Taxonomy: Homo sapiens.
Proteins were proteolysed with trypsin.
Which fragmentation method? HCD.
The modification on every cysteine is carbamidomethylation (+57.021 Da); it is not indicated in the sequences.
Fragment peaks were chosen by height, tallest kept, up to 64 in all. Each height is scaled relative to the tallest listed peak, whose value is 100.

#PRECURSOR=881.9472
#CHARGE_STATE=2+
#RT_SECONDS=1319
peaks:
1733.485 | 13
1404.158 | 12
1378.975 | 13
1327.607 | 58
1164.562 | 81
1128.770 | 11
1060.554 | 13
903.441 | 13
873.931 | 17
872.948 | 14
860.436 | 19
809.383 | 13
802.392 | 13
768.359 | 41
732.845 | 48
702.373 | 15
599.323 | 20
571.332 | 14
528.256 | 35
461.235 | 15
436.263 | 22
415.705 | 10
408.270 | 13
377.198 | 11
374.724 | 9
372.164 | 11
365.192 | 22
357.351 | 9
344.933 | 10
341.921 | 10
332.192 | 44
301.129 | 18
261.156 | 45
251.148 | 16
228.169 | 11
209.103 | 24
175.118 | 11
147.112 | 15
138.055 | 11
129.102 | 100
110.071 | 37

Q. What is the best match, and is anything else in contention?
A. VKAHYGGFTVQNEANK, probability 99%

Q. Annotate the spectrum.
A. {"147.112": "y1", "261.156": "y2", "332.192": "y3", "461.235": "y4", "802.392": "y7", "903.441": "y8", "1164.562": "y11", "1327.607": "y12", "732.845": "y13++", "768.359": "y14++", "228.169": "b2", "436.263": "b4", "599.323": "b5", "860.436": "b8", "1060.554": "b10", "129.102": "y1-H2O", "408.270": "a4", "571.332": "a5", "872.948": "prec-H2O++", "209.103": "int(AH)", "301.129": "int(HY)", "372.164": "int(AHY)", "110.071": "immonium H"}

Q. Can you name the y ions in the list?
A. y1, y2, y3, y4, y7, y8, y11, y12, y13 and y14.

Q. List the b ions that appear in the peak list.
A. b2, b4, b5, b8 and b10.